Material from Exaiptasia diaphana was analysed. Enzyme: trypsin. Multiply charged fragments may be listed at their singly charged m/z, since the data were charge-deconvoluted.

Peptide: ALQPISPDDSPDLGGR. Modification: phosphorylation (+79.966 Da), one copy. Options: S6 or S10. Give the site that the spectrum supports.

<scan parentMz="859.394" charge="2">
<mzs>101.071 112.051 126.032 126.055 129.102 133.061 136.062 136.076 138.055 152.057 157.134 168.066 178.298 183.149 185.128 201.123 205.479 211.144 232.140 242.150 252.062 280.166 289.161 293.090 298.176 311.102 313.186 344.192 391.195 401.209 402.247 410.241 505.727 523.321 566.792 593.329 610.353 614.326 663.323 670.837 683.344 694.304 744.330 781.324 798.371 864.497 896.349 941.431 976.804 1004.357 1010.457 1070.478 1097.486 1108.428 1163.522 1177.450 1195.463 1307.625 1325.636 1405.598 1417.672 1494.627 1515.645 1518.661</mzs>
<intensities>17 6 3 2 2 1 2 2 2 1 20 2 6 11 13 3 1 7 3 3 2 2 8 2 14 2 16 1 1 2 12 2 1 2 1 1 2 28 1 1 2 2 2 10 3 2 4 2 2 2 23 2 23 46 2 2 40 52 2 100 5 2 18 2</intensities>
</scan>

On the basis of y(7) at 781.324, y(8) at 896.349 and y(10) at 1108.428, the site that fits is S10, not S6. Site: S10. Peptide: ALQPISPDDS[+79.9663]PDLGGR.

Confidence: near certain
Explained peaks:
mz,ion
101.071,Imm-Q
157.134,a(2)
183.149,int. PI-CO
185.128,b(2)
201.123,int. IS
211.144,int. PI
232.140,y(2)
242.150,int. LQ
280.166,int. PIS-H2O
289.161,y(3)
298.176,int. PIS
313.186,b(3)
402.247,y(4)
410.241,b(4)
505.727,y(10)-H3PO4 2+
523.321,b(5)
593.329,b(6)-NH3
610.353,b(6)
614.326,y(6)
683.344,y(7)-H3PO4
694.304,y(13)-H2O 2+
781.324,y(7)
798.371,y(8)-H3PO4
896.349,y(8)
1010.457,y(10)-H3PO4
1097.486,y(11)-H3PO4
1108.428,y(10)
1177.450,y(11)-H2O
1195.463,y(11)
1307.625,y(13)-H3PO4
1405.598,y(13)
1515.645,y(14)-H2O